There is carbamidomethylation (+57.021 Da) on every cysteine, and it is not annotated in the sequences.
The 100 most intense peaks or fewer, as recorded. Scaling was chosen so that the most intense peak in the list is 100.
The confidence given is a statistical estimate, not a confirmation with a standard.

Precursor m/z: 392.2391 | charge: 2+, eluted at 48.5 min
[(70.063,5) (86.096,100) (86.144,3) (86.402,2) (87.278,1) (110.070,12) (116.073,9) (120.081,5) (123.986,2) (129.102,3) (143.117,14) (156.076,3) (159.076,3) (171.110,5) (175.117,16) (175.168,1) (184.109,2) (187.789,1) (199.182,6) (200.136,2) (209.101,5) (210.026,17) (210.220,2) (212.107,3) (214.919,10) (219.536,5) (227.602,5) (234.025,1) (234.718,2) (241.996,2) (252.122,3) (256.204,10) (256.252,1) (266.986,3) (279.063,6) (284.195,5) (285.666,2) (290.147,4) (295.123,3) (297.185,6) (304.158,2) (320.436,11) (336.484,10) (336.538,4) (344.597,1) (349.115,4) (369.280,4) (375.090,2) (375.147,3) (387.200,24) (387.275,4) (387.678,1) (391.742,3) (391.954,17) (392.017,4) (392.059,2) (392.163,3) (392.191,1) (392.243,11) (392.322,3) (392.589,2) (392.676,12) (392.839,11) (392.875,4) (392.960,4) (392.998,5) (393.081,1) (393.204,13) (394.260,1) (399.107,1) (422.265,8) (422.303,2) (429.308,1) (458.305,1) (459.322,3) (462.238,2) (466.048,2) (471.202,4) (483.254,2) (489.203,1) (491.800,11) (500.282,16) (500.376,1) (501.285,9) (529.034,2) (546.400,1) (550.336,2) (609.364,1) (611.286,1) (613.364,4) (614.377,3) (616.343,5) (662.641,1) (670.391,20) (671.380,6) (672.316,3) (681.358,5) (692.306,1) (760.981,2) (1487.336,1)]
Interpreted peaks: 70.06 immonium P, 86.10 immonium L/I, 143.12 a2, 171.11 b2, 175.12 y1, 256.20 a3, 284.20 b3, 290.15 y2, 387.20 y3, 483.25 y4-NH3, 500.28 y4, 501.29 y4 isotope, 609.36 b6, 613.36 y5, 670.39 y6
Putative peptide: IGILPDR - 99%
Modified residues: none
Chemical formula: C35H62N10O10
Calculated monoisotopic mass: 782.4650 Da
Cleavages seen: 6 of 6
Measured neutral mass: 782.464 Da
Order not shown by the fragments: none

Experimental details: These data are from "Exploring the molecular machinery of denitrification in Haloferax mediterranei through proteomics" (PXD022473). Sample source (organism): Haloferax mediterranei ATCC 33500. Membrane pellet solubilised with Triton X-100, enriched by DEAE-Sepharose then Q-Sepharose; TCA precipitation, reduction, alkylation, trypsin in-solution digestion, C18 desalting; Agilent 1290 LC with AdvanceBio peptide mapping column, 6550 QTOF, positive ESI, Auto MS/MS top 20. Recorded for this sample: strain: R-4 (ATCC 33500); material: membrane fraction (detergent micelles); genotype: wild type; treatment: anaerobic with 50 mM nitrate (denitrifying); time: 6 days anaerobic incubation; medium: 20% salt water with 0.5% yeast extract; extract: Triton X-100 solubilised membrane proteins; method: reversed-phase peptide LC, positive ESI QTOF, Auto MS/MS. Protein cleavage by trypsin. Frag. method: CID.